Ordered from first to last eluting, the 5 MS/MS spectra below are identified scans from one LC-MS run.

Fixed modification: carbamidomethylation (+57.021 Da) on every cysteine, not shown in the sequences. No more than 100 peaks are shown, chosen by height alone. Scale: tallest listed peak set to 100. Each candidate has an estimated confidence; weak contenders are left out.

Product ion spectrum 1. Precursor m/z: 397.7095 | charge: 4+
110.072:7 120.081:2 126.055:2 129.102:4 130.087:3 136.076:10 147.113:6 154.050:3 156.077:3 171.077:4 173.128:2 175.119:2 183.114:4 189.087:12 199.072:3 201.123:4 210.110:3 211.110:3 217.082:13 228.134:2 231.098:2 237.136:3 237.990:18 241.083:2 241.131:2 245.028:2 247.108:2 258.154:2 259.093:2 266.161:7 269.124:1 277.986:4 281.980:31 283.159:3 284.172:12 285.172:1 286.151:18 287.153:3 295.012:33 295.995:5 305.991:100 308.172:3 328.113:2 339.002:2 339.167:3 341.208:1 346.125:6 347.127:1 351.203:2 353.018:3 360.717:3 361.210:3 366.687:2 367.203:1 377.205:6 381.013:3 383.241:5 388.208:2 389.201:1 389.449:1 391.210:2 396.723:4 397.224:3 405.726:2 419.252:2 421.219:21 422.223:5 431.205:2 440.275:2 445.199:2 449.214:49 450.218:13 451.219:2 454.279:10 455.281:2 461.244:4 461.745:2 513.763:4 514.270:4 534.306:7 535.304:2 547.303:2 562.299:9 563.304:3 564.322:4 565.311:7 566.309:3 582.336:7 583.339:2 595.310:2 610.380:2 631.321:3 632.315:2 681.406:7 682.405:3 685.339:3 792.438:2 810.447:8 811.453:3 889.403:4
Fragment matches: y1 at 147.113 | y2 at 284.172 | y3 at 383.241 | y4 at 454.279 | y5 at 582.336 | y6 at 681.406 | y6++ at 341.208 | y7 at 810.447 | y7++ at 405.726 | y9++ at 513.763 | b2 at 286.151 | b3 at 449.214 | b4 at 562.299 | y1-H2O at 129.102 | y1-NH3 at 130.087 | y2-H2O at 266.161 | y5-NH3 at 565.311 | y5-NH3++ at 283.159 | y7-H2O at 792.438 | y8-H2O++ at 461.244 | b2-NH3 at 269.124 | b3-H2O at 431.205 | b5-H2O at 631.321 | b7-H2O at 889.403 | a2 at 258.154 | a3 at 421.219 | a4 at 534.306 | internal AVH at 308.172 | internal SEE-H2O at 328.113 | internal SEE at 346.125 | immonium H at 110.072 | immonium Y at 136.076 | y2 isotope at 285.172 | b2 isotope at 287.153 | internal SEE isotope at 347.127 | a3 isotope at 422.223 | b3 isotope at 450.218 | b3 2nd isotope at 451.219 | y4 isotope at 455.281 | y8-H2O++ isotope at 461.745 | a4 isotope at 535.304 | b4 isotope at 563.304 | y5-NH3 isotope at 566.309 | y5 isotope at 583.339 | y6 isotope at 682.405 | y7 isotope at 811.453
Rank 1: REYLSEEVQAVHK
Est. probability: 0.99
PTMs: none; Molecular formula: C69H110N20O23; Calculated mass: 1586.8053 Da; Protein match: Ubiquitin carboxyl-terminal hydrolase 39 (USP39, Q53GS9); Neutral mass: 1586.809 Da

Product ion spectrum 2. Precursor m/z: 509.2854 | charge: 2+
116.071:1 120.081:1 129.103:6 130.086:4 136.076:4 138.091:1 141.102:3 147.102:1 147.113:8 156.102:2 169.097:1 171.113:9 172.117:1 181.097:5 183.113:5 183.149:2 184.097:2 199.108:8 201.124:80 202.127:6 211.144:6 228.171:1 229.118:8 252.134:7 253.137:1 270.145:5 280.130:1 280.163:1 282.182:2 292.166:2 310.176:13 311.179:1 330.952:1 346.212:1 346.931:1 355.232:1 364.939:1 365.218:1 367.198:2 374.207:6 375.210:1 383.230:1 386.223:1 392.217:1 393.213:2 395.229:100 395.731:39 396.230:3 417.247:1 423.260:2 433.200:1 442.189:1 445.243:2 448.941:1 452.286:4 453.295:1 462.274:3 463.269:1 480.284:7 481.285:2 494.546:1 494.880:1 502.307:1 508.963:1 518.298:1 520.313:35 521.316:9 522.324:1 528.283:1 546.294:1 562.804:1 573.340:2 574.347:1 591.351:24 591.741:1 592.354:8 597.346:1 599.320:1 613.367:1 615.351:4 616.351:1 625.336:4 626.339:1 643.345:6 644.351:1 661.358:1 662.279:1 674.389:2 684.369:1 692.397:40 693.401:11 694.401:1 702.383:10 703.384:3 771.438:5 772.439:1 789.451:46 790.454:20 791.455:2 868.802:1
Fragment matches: y1 at 147.113 | y2 at 310.176 | y3 at 423.260 | y4 at 520.313 | y5 at 591.351 | y6 at 692.397 | y7 at 789.451 | y7++ at 395.229 | b2 at 229.118 | y1-H2O at 129.103 | y1-NH3 at 130.086 | y2-H2O at 292.166 | y6-H2O at 674.389 | y7-H2O at 771.438 | y7-H2O++ at 386.223 | a2 at 201.124 | internal AP-CO at 141.102 | internal AP at 169.097 | internal PT-CO at 171.113 | internal PT-H2O at 181.097 | internal LP-CO at 183.149 | internal PT at 199.108 | internal LP at 211.144 | internal PTA-H2O at 252.134 | internal PTA at 270.145 | internal APL at 282.182 | internal PTAP at 367.198 | internal PLY at 374.207 | internal LPTA at 383.230 | internal APLY at 445.243 | internal PTAPL at 480.284 | internal PTAPLY at 643.345 | immonium Y at 136.076 | internal PT-CO isotope at 172.117 | a2 isotope at 202.127 | internal PTA-H2O isotope at 253.137 | y2 isotope at 311.179 | internal PLY isotope at 375.210 | y7++ isotope at 395.731 | y7++ 2nd isotope at 396.230 | internal PTAPL isotope at 481.285 | y4 isotope at 521.316 | y4 2nd isotope at 522.324 | y5 isotope at 592.354 | internal PTAPLY isotope at 644.351 | y6 isotope at 693.401 | y6 2nd isotope at 694.401 | y7-H2O isotope at 772.439 | y7 isotope at 790.454 | y7 2nd isotope at 791.455
Rank 1: DLPTAPLYK
Est. probability: 0.99
PTMs: none; Molecular formula: C48H76N10O14; Calculated mass: 1016.5542 Da; Protein match: Ubiquitin carboxyl-terminal hydrolase 39 (USP39, Q53GS9); Neutral mass: 1016.556 Da

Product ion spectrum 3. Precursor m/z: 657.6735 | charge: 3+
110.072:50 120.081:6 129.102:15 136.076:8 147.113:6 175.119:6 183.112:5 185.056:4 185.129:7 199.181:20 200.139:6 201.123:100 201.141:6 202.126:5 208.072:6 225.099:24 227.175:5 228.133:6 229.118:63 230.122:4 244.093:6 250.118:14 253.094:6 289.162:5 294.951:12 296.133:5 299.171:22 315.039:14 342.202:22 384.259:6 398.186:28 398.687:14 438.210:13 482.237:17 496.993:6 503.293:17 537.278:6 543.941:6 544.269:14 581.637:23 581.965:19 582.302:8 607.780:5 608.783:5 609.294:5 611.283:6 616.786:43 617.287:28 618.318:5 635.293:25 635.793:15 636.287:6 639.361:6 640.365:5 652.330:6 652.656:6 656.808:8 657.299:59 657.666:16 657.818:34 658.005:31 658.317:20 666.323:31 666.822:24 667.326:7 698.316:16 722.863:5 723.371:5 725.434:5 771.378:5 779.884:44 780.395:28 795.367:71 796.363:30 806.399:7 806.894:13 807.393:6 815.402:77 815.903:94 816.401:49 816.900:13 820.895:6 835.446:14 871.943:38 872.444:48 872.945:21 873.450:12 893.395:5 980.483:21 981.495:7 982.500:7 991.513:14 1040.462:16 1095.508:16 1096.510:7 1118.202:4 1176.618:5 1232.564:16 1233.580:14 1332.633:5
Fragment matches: y1 at 175.119 | y4 at 482.237 | y5 at 611.283 | y6 at 698.316 | y7 at 795.367 | y7++ at 398.186 | y9 at 980.483 | y10 at 1095.508 | y11 at 1232.564 | y11++ at 616.786 | y12++ at 666.323 | y13++ at 722.863 | y14++ at 779.884 | y15++ at 815.402 | y15+++ at 543.941 | y16++ at 871.943 | y16+++ at 581.637 | b2 at 229.118 | b3 at 342.202 | b9 at 991.513 | y11-H2O++ at 607.780 | y14-NH3++ at 771.378 | y15-H2O++ at 806.399 | y15-NH3++ at 806.894 | a2 at 201.123 | precursor+++ at 657.666 | internal IA at 185.129 | internal LI-CO at 199.181 | internal NI-CO at 200.139 | internal HD-CO at 225.099 | internal LI at 227.175 | internal NI at 228.133 | internal HD at 253.094 | internal IAN at 299.171 | internal HDGK at 438.210 | immonium H at 110.072 | immonium Y at 136.076 | a2 isotope at 202.126 | b2 isotope at 230.122 | y7++ isotope at 398.687 | y11++ isotope at 617.287 | precursor+++ isotope at 658.005 | y12++ isotope at 666.822 | y12++ 2nd isotope at 667.326 | y13++ isotope at 723.371 | y7 isotope at 796.363 | y15-NH3++ isotope at 807.393 | y15++ isotope at 815.903 | y15++ 2nd isotope at 816.401 | y15++ 3rd isotope at 816.900 | y16++ isotope at 872.444 | y16++ 2nd isotope at 872.945 | y16++ 3rd isotope at 873.450 | y9 isotope at 981.495 | y9 2nd isotope at 982.500 | y10 isotope at 1096.510
Rank 1: DLIANIVHDGKPSEGSYR
Est. probability: 0.99
PTMs: none; Molecular formula: C85H135N25O29; Calculated mass: 1969.9858 Da; Protein match: Ubiquitin carboxyl-terminal hydrolase 39 (USP39, Q53GS9); Neutral mass: 1969.999 Da

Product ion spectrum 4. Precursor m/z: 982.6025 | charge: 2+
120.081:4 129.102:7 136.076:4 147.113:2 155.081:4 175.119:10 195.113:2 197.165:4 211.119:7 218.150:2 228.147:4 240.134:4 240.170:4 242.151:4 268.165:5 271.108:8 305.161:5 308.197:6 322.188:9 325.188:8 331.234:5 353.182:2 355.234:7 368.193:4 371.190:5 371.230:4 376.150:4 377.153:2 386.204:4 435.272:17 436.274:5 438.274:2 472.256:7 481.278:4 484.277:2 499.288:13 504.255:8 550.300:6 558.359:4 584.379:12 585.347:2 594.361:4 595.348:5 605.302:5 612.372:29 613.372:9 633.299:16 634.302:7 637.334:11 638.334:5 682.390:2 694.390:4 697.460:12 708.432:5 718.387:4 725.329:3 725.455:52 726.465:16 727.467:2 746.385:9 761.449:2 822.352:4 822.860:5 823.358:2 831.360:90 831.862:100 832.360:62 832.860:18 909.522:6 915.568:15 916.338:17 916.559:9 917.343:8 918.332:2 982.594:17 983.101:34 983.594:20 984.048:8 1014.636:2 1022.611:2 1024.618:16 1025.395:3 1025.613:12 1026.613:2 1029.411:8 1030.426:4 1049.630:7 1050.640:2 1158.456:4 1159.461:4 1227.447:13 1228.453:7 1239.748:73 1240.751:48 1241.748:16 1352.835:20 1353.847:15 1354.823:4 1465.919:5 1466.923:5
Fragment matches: y1 at 147.113 | y2 at 218.150 | y3 at 331.234 | y5 at 558.359 | y8 at 915.568 | y9 at 1014.636 | y11 at 1239.748 | y12 at 1352.835 | y13 at 1465.919 | b3 at 386.204 | b4 at 499.288 | b5 at 612.372 | b6 at 725.455 | b9 at 1049.630 | y1-H2O at 129.102 | b2-H2O at 240.134 | b3-H2O at 368.193 | b4-H2O at 481.278 | b5-H2O at 594.361 | b5-NH3 at 595.348 | b6-NH3 at 708.432 | a5 at 584.379 | a6 at 697.460 | internal PQV at 325.188 | internal EQL-H2O at 353.182 | internal QLI at 355.234 | internal EQL at 371.190 | internal IPQV at 438.274 | internal PLFN at 472.256 | internal EQLI at 484.277 | internal PQVPLF at 682.390 | immonium F at 120.081 | b5 isotope at 613.372 | b6 isotope at 726.465 | b6 2nd isotope at 727.467 | b9 isotope at 1050.640 | y11 isotope at 1240.751 | y11 2nd isotope at 1241.748 | y12 isotope at 1353.847 | y13 isotope at 1466.923
Rank 1: KEQLIIPQVPLFNILAK
Est. probability: 0.99
PTMs: none; Molecular formula: C94H158N22O23; Calculated mass: 1963.1870 Da; Protein match: Ubiquitin carboxyl-terminal hydrolase 39 (USP39, Q53GS9); Neutral mass: 1963.190 Da

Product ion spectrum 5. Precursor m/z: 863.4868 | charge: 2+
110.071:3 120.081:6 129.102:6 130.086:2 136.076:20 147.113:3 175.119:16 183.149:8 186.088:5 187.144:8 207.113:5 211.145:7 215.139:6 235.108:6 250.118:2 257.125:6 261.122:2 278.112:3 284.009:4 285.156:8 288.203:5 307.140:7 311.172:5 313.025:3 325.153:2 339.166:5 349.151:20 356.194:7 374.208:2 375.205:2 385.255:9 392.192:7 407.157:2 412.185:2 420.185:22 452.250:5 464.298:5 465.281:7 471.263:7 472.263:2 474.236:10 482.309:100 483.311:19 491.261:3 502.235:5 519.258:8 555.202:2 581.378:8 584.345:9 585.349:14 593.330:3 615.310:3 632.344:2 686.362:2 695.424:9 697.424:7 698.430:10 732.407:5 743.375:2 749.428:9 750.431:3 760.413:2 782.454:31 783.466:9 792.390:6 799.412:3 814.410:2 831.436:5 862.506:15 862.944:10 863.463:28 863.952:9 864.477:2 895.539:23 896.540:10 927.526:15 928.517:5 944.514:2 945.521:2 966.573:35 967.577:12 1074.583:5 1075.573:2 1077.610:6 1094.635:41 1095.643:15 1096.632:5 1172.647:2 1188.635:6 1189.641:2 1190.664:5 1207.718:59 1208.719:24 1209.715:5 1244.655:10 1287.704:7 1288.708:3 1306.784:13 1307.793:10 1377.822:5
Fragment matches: y1 at 175.119 | y2 at 288.203 | y3 at 385.255 | y4 at 482.309 | y5 at 581.378 | y6 at 695.424 | y7 at 782.454 | y8 at 895.539 | y9 at 966.573 | y10 at 1094.635 | y11 at 1207.718 | y12 at 1306.784 | y13 at 1377.822 | b2 at 235.108 | b3 at 349.151 | b4 at 420.185 | b5 at 519.258 | b6 at 632.344 | b8 at 831.436 | b9 at 944.514 | b12 at 1244.655 | y4-H2O at 464.298 | y4-NH3 at 465.281 | y10-NH3 at 1077.610 | b5-NH3 at 502.235 | b6-NH3 at 615.310 | b7-NH3 at 743.375 | b8-NH3 at 814.410 | a2 at 207.113 | a4 at 392.192 | a5 at 491.261 | internal PL-CO at 183.149 | internal AN at 186.088 | internal PL at 211.145 | internal ANA at 257.125 | internal NAV at 285.156 | internal NVP at 311.172 | internal ANAV at 356.194 | immonium Y at 136.076 | y4 isotope at 483.311 | y8 isotope at 896.540 | b9 isotope at 945.521 | y9 isotope at 967.577 | y10 isotope at 1095.643 | y11 isotope at 1208.719 | y11 2nd isotope at 1209.715 | y12 isotope at 1307.793
Rank 1: YANAVLQALSNVPPLR
Est. probability: 0.99
PTMs: none; Molecular formula: C78H128N22O22; Calculated mass: 1724.9574 Da; Protein match: Ubiquitin carboxyl-terminal hydrolase 39 (USP39, Q53GS9); Neutral mass: 1724.959 Da

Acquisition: Sample source (organism): Homo sapiens. Fragmented by HCD.